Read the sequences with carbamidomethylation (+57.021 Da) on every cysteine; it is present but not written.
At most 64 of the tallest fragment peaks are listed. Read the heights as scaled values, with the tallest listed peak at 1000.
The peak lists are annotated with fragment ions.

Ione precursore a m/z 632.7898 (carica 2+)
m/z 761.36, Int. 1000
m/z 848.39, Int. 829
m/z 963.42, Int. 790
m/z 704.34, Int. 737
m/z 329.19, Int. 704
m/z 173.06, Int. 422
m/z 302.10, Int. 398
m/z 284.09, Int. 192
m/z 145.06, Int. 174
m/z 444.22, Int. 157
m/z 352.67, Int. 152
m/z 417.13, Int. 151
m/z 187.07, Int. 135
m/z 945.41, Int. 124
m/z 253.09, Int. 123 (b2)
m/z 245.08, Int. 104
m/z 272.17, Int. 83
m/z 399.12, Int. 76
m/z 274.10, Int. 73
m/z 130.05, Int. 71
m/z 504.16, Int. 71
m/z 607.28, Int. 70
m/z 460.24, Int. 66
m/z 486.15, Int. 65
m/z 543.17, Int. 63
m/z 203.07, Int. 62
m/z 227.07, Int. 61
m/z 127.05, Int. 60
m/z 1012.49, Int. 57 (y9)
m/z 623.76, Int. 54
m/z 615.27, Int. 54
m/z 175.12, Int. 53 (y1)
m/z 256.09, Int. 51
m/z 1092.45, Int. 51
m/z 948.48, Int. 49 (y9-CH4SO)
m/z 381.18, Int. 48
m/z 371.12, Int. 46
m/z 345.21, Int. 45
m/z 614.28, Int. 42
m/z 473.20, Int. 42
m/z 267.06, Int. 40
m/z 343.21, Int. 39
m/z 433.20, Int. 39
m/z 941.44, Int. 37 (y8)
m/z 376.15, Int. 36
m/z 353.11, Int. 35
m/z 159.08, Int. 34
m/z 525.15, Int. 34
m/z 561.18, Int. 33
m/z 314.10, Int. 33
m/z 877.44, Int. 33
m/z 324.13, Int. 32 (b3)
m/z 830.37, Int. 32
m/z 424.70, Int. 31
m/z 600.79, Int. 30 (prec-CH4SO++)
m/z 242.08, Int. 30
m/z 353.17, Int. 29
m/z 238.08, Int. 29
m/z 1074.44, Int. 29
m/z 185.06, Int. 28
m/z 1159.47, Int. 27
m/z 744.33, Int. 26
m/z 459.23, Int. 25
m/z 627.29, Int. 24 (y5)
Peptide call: DHATNVGTM(ox)FR (leaning); else HDATNVGTM(ox)FR (doubtful)
The order of two neighbouring residues is in doubt.
Measured neutral mass: 1263.565 Da
Apparently also in the isolation window: DGEDSGPYDGPR (2+), giving b2 173.06, y2 272.17, b3 302.10, y3 329.19, b4 417.13, y4 444.22, b5 504.16, b6 561.18, y5 607.28, y6 704.34, y7 761.36, y8 848.39, y9 963.42, y10 1092.45

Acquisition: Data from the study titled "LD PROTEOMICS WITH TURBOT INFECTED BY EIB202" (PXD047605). Species: Scophthalmus maximus. Sample conditions: material: liver lipid droplets; time: 48 hours post-injection; treatment: PBS injection (control). The peptides result from digestion with trypsin. Instrument: Q Exactive HF, HCD.